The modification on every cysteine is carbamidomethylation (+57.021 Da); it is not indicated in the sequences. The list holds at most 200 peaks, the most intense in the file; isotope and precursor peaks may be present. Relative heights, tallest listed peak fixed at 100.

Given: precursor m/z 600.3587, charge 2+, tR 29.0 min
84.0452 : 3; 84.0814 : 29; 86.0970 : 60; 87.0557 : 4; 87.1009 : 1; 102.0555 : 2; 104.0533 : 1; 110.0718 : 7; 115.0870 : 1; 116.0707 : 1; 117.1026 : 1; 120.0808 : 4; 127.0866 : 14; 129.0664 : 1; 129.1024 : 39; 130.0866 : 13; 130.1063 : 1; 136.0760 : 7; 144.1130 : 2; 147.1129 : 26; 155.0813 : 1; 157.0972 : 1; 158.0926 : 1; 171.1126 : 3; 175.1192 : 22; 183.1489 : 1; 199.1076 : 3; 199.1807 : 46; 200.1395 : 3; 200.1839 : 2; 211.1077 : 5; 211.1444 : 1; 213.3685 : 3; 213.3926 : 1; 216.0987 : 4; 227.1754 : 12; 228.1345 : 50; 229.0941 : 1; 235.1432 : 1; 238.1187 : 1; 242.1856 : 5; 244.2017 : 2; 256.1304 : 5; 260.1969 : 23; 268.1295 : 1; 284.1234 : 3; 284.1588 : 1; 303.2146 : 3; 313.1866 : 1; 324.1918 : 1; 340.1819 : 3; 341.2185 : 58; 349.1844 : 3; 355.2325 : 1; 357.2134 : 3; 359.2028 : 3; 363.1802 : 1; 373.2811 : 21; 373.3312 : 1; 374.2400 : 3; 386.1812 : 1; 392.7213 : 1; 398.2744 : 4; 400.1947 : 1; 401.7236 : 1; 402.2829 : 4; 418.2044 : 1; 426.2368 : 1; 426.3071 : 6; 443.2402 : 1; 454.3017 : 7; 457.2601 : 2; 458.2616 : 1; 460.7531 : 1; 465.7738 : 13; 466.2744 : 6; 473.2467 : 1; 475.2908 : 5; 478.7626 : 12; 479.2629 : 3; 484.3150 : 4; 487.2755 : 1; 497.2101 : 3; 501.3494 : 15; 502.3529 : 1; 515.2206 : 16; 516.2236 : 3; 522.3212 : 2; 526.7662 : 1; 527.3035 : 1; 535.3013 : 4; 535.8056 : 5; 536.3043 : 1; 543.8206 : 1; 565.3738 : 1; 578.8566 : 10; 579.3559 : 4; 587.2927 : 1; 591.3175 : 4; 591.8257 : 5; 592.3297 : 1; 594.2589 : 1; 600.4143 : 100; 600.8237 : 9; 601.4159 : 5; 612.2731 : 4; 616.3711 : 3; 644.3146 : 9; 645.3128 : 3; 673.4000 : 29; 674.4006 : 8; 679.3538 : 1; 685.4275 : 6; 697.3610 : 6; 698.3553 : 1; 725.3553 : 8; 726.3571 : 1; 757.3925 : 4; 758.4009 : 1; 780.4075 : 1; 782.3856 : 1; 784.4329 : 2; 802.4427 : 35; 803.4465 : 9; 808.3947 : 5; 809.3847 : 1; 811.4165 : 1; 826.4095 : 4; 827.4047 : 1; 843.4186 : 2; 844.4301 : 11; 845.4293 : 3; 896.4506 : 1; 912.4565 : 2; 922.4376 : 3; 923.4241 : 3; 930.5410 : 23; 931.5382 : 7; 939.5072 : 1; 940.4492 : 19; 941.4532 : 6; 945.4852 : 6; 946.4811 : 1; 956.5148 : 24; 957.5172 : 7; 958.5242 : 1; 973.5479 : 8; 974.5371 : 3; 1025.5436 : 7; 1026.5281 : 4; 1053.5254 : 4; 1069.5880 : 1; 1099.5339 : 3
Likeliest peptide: LIK[Carbamyl]EGDVVKR
Match confidence: 0.90
Modifications: carbamylation on K3
Elemental formula: C52H94N16O16
Error: -0.4 ppm
Backbone bonds with an ion: 8 of 9
Neutral mass: 1198.703 Da
Order taken from the database: G5-D6
Fragment annotation: 175.1192 -> y1 | 303.2146 -> y2 | 402.2829 -> y3 | 501.3494 -> y4 | 673.4000 -> y6 | 802.4427 -> y7 | 401.7236 -> y7^2 | 973.5479 -> y8 | 487.2755 -> y8^2 | 543.8206 -> y9^2 | 227.1754 -> b2 | 398.2744 -> b3 | 158.0926 -> y1-17 | 784.4329 -> y7-18 | 392.7213 -> y7-18^2 | 956.5148 -> y8-17 | 478.7626 -> y8-17^2 | 535.3013 -> y9-17^2 | 284.1588 -> b5-17^2 | 199.1807 -> a2 | 84.0452 -> immonium E-18 | 84.0814 -> immonium K-17 | 86.0970 -> immonium L/I | 102.0555 -> immonium E | 87.1009 -> immonium L/I M+1 | 200.1839 -> a2 M+1 | 479.2629 -> y8-17^2 M+1 | 502.3529 -> y4 M+1 | 535.8056 -> y9-17^2 M+1 | 536.3043 -> y9-17^2 M+2 | 674.4006 -> y6 M+1 | 803.4465 -> y7 M+1 | 957.5172 -> y8-17 M+1 | 958.5242 -> y8-17 M+2

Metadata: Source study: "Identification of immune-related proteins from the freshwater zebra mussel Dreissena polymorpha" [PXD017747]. In terms of species, the sample is from Dreissena polymorpha. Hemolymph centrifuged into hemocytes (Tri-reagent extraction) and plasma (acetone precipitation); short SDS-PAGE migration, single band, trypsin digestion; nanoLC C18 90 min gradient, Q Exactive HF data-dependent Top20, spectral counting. Enzyme: trypsin. Recorded on Q Exactive HF.